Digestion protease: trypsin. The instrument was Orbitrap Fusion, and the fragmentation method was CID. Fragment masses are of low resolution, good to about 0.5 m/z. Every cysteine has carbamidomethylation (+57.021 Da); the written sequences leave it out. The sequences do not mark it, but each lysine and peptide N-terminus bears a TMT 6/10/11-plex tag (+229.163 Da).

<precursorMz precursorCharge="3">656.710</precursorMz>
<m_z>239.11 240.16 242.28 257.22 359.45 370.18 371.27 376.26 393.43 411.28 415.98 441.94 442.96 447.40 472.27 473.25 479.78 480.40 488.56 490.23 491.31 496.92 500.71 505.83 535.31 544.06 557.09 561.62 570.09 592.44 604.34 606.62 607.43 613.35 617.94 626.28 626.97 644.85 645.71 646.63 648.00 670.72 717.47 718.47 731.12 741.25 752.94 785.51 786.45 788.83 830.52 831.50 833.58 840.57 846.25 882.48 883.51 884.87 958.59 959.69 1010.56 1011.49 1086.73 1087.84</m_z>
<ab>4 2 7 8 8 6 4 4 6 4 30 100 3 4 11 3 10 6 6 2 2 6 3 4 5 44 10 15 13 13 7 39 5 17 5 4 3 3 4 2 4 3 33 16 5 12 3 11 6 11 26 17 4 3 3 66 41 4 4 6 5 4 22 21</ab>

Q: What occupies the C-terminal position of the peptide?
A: Arginine (R).

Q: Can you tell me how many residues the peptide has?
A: A total of 15 residues.

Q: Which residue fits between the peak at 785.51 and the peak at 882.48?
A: The gap comes to 96.97. The residue that fits is proline (P), residue mass 97.05.

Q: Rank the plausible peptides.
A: FNLLLQQPPTDPTVR (prob. 99%)

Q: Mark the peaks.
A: 257.22: y2-NH3, 393.43: y7(2+), 415.98: b5(2+), 441.94: y8(2+), 472.27: y4, 479.78: b6(2+), 491.31: b2, 505.83: y9(2+), 544.06: b7(2+), 570.09: y10(2+), 592.44: b8(2+), 604.34: b3, 626.28: y11(2+), 717.47: b4, 718.47: b4 iso1, 785.51: y7, 786.45: y7 iso1, 830.52: b5, 831.50: b5 iso1, 882.48: y8, 883.51: y8 iso1, 958.59: b6, 1010.56: y9, 1086.73: b7

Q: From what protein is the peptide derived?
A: General transcriptional corepressor trfA (PAPYR_2275, A0ABQ8UPZ8), residues 179 to 193.

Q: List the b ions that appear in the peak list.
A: b2, b3, b4, b5, b6, b7 and b8.

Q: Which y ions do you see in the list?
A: y4, y7, y8, y9, y10 and y11.